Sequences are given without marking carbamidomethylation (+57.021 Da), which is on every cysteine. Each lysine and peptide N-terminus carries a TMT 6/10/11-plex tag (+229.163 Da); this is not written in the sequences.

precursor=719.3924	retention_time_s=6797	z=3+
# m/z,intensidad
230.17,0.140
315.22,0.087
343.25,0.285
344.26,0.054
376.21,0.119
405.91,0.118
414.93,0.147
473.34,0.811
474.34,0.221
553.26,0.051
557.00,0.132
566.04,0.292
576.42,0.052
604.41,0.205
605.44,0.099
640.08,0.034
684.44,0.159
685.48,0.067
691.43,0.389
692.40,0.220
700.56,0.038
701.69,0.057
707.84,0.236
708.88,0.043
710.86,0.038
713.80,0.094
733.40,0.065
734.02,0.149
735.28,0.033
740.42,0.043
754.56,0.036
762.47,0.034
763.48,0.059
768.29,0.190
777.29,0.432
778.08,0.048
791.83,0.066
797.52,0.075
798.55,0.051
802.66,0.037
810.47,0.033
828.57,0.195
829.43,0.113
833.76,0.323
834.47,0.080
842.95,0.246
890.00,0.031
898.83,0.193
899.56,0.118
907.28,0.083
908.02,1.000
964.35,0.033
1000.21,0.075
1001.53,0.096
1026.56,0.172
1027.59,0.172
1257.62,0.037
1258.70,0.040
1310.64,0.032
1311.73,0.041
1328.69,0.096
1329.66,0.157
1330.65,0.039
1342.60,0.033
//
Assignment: IPLMLNDSGSAHSMPK, probability 0.99
Modified residues: only the fixed ones | Elemental formula: C88[13C]8H160N22[15N]2O27S2 | Calculated mass: 2155.1535 Da | Matched intensity: 53% | Bond coverage: 11 of 15 | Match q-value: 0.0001 | Source protein: Heat shock factor protein 1 (HSF1, Q00613) | Position in protein: 209-224 | Protein's organism: Homo sapiens | Measured neutral mass: 2155.155 Da
What each peak is: 473.34 [y2]; 777.29 [b13++]; 691.43 [y4]; 566.04 [y9++]; 343.25 [b1]; 474.34 [y2 13C]; 692.40 [y4 13C]; 604.41 [y3]; 828.57 [y5]; 1026.56 [b7]; 684.44 [b4]; 414.93 [y5++]; 376.21 [y1]; 899.56 [y6]; 829.43 [y5 13C]; 605.44 [y3 13C]; 1328.69 [b11]; 315.22 [a1]; 907.28 [y15++]; 797.52 [b5]; 685.48 [b4 13C]; 733.40 [b12++]; 553.26 [b3]; 1311.73 [b11-NH3]; 802.66 [y13++]; 1257.62 [b10]; 810.47 [y5-H2O]; 1342.60 [y11-NH3]; 1310.64 [b11-H2O]

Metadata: Species sampled: Homo sapiens. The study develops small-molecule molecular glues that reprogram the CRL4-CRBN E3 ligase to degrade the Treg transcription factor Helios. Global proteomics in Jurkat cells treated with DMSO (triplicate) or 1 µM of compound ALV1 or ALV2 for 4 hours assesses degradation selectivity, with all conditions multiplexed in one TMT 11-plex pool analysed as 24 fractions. The sample: run type: fraction series; strain: Jurkat; material: cells; health: T-cell acute lymphoblastic leukemia cell line; time: 4 hours; tmt channels: vehicle (DMSO) x3, ALV1 1 µM, ALV2 1 µM; fraction: 3. Protease for the digest: trypsin. For these measurements the instrument was Orbitrap Fusion Lumos and fragmentation was done by CID. Fragment masses are of low resolution, good to about 0.5 m/z.